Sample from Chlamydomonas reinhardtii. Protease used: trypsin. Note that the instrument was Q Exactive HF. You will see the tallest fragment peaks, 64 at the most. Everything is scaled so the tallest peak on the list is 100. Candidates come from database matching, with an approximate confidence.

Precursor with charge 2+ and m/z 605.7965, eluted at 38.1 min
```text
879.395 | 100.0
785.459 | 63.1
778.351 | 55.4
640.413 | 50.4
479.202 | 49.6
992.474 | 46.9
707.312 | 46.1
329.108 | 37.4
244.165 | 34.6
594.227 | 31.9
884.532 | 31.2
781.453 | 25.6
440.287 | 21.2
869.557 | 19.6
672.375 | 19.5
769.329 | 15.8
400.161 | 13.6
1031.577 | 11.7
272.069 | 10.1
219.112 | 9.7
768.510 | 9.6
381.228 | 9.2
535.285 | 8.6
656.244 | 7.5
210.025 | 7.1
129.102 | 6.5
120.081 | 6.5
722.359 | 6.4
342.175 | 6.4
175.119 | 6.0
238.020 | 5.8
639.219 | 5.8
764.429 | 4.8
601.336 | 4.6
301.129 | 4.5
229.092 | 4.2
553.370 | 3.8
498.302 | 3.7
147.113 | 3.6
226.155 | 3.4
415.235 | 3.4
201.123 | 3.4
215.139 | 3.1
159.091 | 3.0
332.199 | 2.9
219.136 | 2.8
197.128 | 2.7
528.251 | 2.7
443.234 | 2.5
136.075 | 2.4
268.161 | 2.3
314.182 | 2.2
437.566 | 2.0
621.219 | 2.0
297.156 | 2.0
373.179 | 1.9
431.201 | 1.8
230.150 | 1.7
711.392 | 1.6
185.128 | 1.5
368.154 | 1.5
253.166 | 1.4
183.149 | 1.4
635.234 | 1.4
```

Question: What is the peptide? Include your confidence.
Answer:
- AFLTALDGSC[+57.0215]R | very strong

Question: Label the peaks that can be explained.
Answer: 175.119: y1; 479.202: y4; 594.227: y5; 707.312: y6; 778.351: y7; 879.395: y8; 992.474: y9; 219.112: b2; 332.199: b3; 431.201: y8-18(2+); 314.182: b3-18; 415.235: b4-18; 185.128: int AL; 197.128: int LT-18; 215.139: int LT; 120.081: Imm-F